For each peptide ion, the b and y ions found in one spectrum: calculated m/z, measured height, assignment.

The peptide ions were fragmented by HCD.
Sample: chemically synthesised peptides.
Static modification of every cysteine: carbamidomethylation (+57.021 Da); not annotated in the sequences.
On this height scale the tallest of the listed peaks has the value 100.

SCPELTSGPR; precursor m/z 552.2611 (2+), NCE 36
856.4523 [100] [y8]
759.3995 [18] [y7]
630.3569 [31] [y6]
517.2729 [17] [y5]
428.7298 [16] [y8^2+]
416.2252 [8] [y4]
329.1932 [4] [y3]
272.1717 [1] [y2]
248.0699 [16] [b2]
175.1190 [2] [y1]

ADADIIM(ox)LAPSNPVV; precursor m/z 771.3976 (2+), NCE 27
1228.5878 [49] [b12]
1114.5449 [2] [b11]
1056.5758 [2] [y10]
1027.5128 [2] [b10]
943.4918 [6] [y9]
930.4601 [81] [b9]
859.4230 [38] [b8]
796.4564 [5] [y8]
746.3389 [25] [b7]
683.3723 [42] [y7]
612.3351 [100] [y6]
599.3035 [20] [b6]
515.2824 [2] [y5]
486.2195 [30] [b5]
428.2504 [8] [y4]
373.1354 [18] [b4]
314.2074 [56] [y3]
258.1085 [3] [b3]
217.1547 [3] [y2]
187.0713 [3] [b2]

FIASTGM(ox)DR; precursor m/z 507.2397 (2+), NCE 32
866.4036 [4] [y8]
753.3196 [100] [y7]
682.2825 [30] [y6]
595.2504 [11] [y5]
494.2028 [9] [y4]
332.1969 [6] [b3]
298.1288 [2] [y5^2+]
290.1459 [1] [y2]
261.1598 [42] [b2]
175.1190 [8] [y1]

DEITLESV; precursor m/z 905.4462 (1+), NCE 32
701.3352 [6] [b6]
572.2926 [11] [b5]
459.2086 [71] [b4]
447.2449 [3] [y4]
358.1609 [50] [b3]
334.1609 [6] [y3]
245.0768 [100] [b2]
205.1183 [14] [y2]
118.0863 [4] [y1]

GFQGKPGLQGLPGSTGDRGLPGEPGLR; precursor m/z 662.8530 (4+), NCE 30
1083.5946 [6] [b11]
1066.0664 [4] [y22^2+]
970.5105 [9] [b10]
932.4872 [1] [y19^2+]
895.4996 [1] [y9]
868.4579 [7] [y18^2+]
839.9472 [1] [y17^2+]
815.4384 [4] [y25^3+]
783.4052 [100] [y16^2+]
772.7521 [6] [y24^3+]
736.3783 [1] [b23^3+]
734.8788 [13] [y15^2+]
725.3940 [3] [y7]
711.0467 [7] [y22^3+]
706.3680 [7] [y14^2+]
662.8521 [7] [y13^2+]
612.3282 [3] [y12^2+]
583.8174 [1] [y11^2+]
526.3040 [9] [y10^2+]
522.6059 [26] [y16^3+]
518.2722 [2] [b5]
485.7589 [2] [b10^2+]
442.2773 [10] [y4]
390.1772 [1] [b4]
333.1557 [3] [b3]
205.0972 [5] [b2]
175.1190 [2] [y1]

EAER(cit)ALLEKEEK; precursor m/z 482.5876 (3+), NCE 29
959.5408 [10] [y8]
888.5037 [8] [y7]
775.4196 [32] [y6]
662.3356 [27] [y5]
658.8564 [5] [y11^2+]
623.3379 [9] [y10^2+]
558.8166 [7] [y9^2+]
533.2930 [13] [y4]
480.2740 [100] [y8^2+]
444.7555 [42] [y7^2+]
405.1980 [5] [y3]
388.2134 [35] [y6^2+]
331.6714 [5] [y5^2+]
276.1554 [18] [y2]
267.1501 [3] [y4^2+]
201.0870 [6] [b2]
147.1128 [9] [y1]

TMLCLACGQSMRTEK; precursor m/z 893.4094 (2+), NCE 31
1440.6392 [48] [y12]
1280.6085 [57] [y11]
1167.5245 [100] [y10]
1096.4874 [71] [y9]
936.4567 [52] [y8]
777.3653 [52] [y13^2+]
751.3767 [24] [y6]
720.8232 [33] [y12^2+]
690.3314 [10] [b6]
664.3447 [14] [y5]
640.8079 [10] [y11^2+]
619.2942 [10] [b5]
584.2659 [10] [y10^2+]
533.3042 [19] [y4]
506.2101 [24] [b4]
377.2031 [10] [y3]
346.1795 [29] [b3]
233.0954 [90] [b2]
147.1128 [14] [y1]

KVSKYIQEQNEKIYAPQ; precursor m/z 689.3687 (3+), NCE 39
1347.6903 [2] [b11]
1218.6477 [1] [b10]
1104.6047 [2] [b9]
976.5462 [3] [b8]
847.5036 [3] [b7]
719.4450 [3] [b6]
674.3488 [1] [b11^2+]
606.3610 [3] [b5]
443.2976 [5] [b4]
315.2027 [4] [b3]
315.1663 [4] [y3]
244.1292 [100] [y2]
228.1707 [3] [b2]
147.0764 [42] [y1]

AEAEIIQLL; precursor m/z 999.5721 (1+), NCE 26
868.4775 [63] [b8]
755.3934 [66] [b7]
627.3348 [61] [b6]
514.2507 [100] [b5]
486.3286 [13] [y4]
401.1667 [37] [b4]
373.2445 [15] [y3]
272.1241 [8] [b3]
245.1860 [3] [y2]
201.0870 [7] [b2]
132.1019 [3] [y1]

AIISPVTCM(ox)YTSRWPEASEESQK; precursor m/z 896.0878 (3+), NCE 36
1534.7133 [10] [y13]
1433.6655 [12] [y12]
1346.6335 [10] [y11]
1190.5323 [14] [y10]
1163.0299 [21] [b20^2+]
1151.5094 [11] [y19^2+]
1102.9830 [11] [y18^2+]
1053.4487 [14] [y17^2+]
1004.4531 [39] [y9]
1002.9249 [12] [y16^2+]
922.9096 [14] [y15^2+]
907.4003 [13] [y8]
849.3919 [13] [y14^2+]
778.3577 [20] [y7]
717.3364 [16] [y12^2+]
707.3206 [28] [y6]
491.2460 [15] [y4]
362.2034 [36] [y3]
298.2125 [30] [b3]
275.1714 [15] [y2]
185.1284 [100] [b2]
147.1128 [33] [y1]

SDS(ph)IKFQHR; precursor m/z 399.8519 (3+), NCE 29
715.3998 [36] [y5]
587.3049 [100] [y4]
440.2365 [35] [y3]
414.7456 [14] [y6^2+]
358.2036 [34] [y5^2+]
312.1779 [30] [y2]
294.1561 [8] [y4^2+]
203.0663 [14] [b2]
175.1190 [34] [y1]
156.5926 [4] [y2^2+]

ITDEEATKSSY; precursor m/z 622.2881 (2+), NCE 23
1130.4847 [37] [y10]
1062.4950 [32] [b10]
1029.4371 [100] [y9]
975.4630 [22] [b9]
914.4102 [22] [y8]
888.4309 [13] [b8]
785.3676 [34] [y7]
760.3359 [8] [b7]
659.2883 [12] [b6]
656.3250 [46] [y6]
588.2512 [17] [b5]
585.2878 [29] [y5]
565.7460 [14] [y10^2+]
531.7511 [9] [b10^2+]
515.2222 [7] [y9^2+]
488.2351 [3] [b9^2+]
484.2402 [22] [y4]
459.2086 [17] [b4]
444.7191 [1] [b8^2+]
356.1452 [11] [y3]
330.1660 [12] [b3]
269.1132 [20] [y2]
215.1390 [58] [b2]
182.0812 [38] [y1]

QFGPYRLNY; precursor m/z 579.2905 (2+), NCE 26
1029.5153 [7] [y8]
976.4999 [45] [b8]
882.4468 [72] [y7]
862.4570 [91] [b7]
825.4254 [20] [y6]
749.3729 [100] [b6]
728.3726 [6] [y5]
593.2719 [1] [b5]
565.3093 [10] [y4]
515.2612 [4] [y8^2+]
488.7536 [15] [b8^2+]
441.7271 [11] [y7^2+]
431.7321 [14] [b7^2+]
413.2163 [15] [y6^2+]
409.2082 [8] [y3]
375.1901 [10] [b6^2+]
333.1557 [5] [b3]
296.1241 [42] [y2]
276.1343 [15] [b2]
182.0812 [48] [y1]

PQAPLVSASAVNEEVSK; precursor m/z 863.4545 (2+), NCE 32
1500.7904 [18] [y15]
1429.7533 [54] [y14]
1393.6958 [4] [b14]
1332.7006 [6] [y13]
1219.6165 [15] [y12]
1120.5481 [52] [y11]
1033.5160 [15] [y10]
962.4789 [20] [y9]
875.4469 [9] [y8]
804.4098 [11] [y7]
750.8989 [7] [y15^2+]
715.3803 [7] [y14^2+]
705.3414 [17] [y6]
693.3930 [3] [b7]
606.3610 [15] [b6]
591.2985 [5] [y5]
507.2926 [12] [b5]
462.2558 [8] [y4]
394.2085 [3] [b4]
333.2133 [4] [y3]
297.1557 [92] [b3]
234.1448 [16] [y2]
226.1186 [100] [b2]
147.1128 [9] [y1]